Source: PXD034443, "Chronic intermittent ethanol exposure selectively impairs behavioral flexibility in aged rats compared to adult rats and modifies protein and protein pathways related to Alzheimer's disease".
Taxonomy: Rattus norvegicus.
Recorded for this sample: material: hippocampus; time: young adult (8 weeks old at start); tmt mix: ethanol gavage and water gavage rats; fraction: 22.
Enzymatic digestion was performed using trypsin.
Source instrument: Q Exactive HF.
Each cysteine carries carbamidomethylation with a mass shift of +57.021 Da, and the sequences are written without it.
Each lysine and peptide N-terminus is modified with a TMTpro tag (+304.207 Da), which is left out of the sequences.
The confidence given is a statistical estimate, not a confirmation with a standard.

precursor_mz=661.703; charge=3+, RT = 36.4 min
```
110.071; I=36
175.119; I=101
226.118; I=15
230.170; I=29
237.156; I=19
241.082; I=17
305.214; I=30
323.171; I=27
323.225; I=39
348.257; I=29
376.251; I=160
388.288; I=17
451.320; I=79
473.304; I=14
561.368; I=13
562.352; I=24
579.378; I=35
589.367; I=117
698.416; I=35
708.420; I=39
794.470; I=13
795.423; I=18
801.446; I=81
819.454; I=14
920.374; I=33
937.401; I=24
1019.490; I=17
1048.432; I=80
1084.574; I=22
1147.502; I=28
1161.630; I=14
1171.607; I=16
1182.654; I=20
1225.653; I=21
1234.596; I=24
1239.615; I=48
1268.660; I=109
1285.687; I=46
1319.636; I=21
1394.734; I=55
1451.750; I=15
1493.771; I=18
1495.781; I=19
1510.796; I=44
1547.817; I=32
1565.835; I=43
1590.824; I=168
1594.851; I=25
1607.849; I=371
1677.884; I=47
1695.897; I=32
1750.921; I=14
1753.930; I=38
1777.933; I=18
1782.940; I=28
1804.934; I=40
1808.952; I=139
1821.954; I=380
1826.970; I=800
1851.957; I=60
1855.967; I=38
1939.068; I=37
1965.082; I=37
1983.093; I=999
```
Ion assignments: 175.119 -> y1 +R, 589.367 -> y5, 801.446 -> y7 +PD, 1285.687 -> y12, 1510.796 -> y14 +PQ, 1607.849 -> y15 +P, 376.251 -> b1 +A, 473.304 -> b2 +P, 698.416 -> b4 +PQ, 1182.654 -> b9, 1394.734 -> b11 +PD, 1495.781 -> b12 +T, 1594.851 -> b13 +V, 1695.897 -> b14 +T, 1084.574 -> y10-NH3, 1171.607 -> y11-NH3, 1268.660 -> y12-NH3, 1493.771 -> y14-NH3, 1590.824 -> y15-NH3, 795.423 -> y15-H2O 2+, 1677.884 -> b14-H2O, 348.257 -> a1, 1983.093 -> p, 323.171 -> PPQ internal, 305.214 -> whole tag
Assignment: APPQPSGSRPDTVTLR, probability 99%
Modified residues: only the fixed ones; Explained intensity: 52%; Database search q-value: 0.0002; Residues whose order the peaks leave open: P3-Q4, P5-R9, P10-D11